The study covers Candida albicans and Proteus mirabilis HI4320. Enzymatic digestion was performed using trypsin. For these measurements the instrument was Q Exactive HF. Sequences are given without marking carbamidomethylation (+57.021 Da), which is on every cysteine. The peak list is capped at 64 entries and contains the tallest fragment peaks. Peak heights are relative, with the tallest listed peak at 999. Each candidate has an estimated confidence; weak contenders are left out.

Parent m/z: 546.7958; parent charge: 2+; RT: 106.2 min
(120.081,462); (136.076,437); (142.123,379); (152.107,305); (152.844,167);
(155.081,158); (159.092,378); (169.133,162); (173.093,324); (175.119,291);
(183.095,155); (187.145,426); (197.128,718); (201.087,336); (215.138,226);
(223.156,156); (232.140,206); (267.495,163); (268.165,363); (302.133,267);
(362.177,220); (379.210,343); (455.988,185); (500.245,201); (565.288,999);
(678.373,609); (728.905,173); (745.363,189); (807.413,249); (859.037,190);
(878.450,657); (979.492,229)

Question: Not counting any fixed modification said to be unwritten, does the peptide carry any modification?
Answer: No, there is none to report.

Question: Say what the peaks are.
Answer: 175.119: y1, 232.140: y2, 379.210: y3, 565.288: y4, 678.373: y5, 807.413: y6, 878.450: y7, 979.492: y8, 215.138: b2, 362.177: y3-NH3, 197.128: b2-H2O, 268.165: b3-H2O, 187.145: a2, 155.081: int(TA-H2O), 173.093: int(TA), 201.087: int(AE), 302.133: int(TAE), 120.081: F immonium, 159.092: W immonium

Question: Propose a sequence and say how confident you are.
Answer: LTAEIWFGR
How sure: 0.99

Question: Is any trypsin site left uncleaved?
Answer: No missed cleavages.

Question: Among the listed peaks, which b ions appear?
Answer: b2.

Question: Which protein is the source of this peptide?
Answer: Xaa-Pro aminopeptidase (pepP, B4F0P2, Proteus mirabilis), residues 81 to 89.